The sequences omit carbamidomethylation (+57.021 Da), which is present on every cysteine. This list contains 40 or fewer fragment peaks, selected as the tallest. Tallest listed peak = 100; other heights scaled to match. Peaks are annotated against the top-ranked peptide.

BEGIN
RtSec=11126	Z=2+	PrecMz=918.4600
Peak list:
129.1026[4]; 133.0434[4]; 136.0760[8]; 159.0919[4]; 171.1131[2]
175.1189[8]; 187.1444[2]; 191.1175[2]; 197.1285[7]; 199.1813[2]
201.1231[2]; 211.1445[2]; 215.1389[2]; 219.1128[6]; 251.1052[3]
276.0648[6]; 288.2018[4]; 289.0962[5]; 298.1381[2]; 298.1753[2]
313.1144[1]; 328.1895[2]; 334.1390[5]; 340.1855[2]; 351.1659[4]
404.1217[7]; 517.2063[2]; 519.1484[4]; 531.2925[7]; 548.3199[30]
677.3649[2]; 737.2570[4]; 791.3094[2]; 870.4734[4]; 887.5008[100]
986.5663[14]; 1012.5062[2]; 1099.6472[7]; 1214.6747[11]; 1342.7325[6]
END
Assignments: 887.5008 y7, 548.3199 y4, 986.5663 y8, 1214.6747 y10, 136.0760 Imm-Y, 175.1189 y1, 1099.6472 y9, 404.1217 internal-DCQ, 197.1285 internal-VP, 531.2925 y4-NH3, 219.1128 b2, 1342.7325 y11, 276.0648 internal-DC, 334.1390 b3, 289.0962 internal-CQ, 737.2570 b6, 519.1484 internal-DCQD, 288.2018 y2, 870.4734 y7-NH3, 133.0434 Imm-C(cam), 328.1895 internal-DLV, 517.2063 internal-CQDL, 677.3649 y5, 211.1445 internal-PL, 340.1855 internal-PLE, 191.1175 a2
Sequence: FADCQDLVPLEPYLR, 0.90
Elemental formula: C83H126N20O25S
Calculated monoisotopic mass: 1834.8924 Da
Share of listed intensity explained: 88%
Bonds covered: 11 of 14
Protein: Mucin-2 (MUC2, Q02817)
Organism: Homo sapiens
Observed mass: 1834.905 Da
Order not fixed by the main ion series: F1-A2, P9-L10, P12-Y13

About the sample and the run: Taxonomy: Homo sapiens. Experimental condition: material: colon mucosa biopsy (sigmoid); clinical group: ulcerative colitis (non-inflamed tissue); method: nanoLC C18, Q Exactive Plus, positive DDA, label-free. Dissociation method: HCD.